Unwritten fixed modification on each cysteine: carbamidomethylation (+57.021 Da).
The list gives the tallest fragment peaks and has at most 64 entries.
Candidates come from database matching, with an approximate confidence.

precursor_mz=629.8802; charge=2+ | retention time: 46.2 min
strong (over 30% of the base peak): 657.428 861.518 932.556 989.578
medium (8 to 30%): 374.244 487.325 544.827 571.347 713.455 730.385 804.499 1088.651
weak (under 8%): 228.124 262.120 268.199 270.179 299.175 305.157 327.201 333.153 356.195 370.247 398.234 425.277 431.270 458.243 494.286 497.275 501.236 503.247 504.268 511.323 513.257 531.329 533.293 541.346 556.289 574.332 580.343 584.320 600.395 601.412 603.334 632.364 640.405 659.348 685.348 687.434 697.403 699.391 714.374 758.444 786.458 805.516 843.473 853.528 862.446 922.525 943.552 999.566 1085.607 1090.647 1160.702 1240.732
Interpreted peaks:
* 374.244 = y3
* 487.325 = y4
* 657.428 = y6
* 804.499 = y7
* 861.518 = y8
* 431.270 = y8 2+
* 932.556 = y9
* 989.578 = y10
* 1088.651 = y11
* 544.827 = y11 2+
* 580.343 = y12 2+
* 270.179 = b3
* 327.201 = b4
* 398.234 = b5
* 659.348 = b8
* 999.566 = b11
* 640.405 = y6-NH3
* 584.320 = b7-H2O
* 370.247 = a5
* 262.120 = internal GFG
* 333.153 = internal GAGF
Rank 1: VAVGAGFGLINIK (confidence 99%)
PTMs: none; Chemical formula: C59H99N15O15; Calculated monoisotopic mass: 1257.7445 Da; Error: +1.1 ppm; Cleavages seen: 11 of 12; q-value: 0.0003; Protein match: Outer membrane protein beta-barrel domain-containing protein (SAMN05444388_104137, A0A1M5MDL2); Cleavage: one end was not made by the enzyme; Order taken from the database: I12-K13

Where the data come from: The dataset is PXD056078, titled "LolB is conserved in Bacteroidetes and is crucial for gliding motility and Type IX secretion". This one is from Flavobacterium johnsoniae. Enzyme: trypsin. Spectrometer: timsTOF Pro.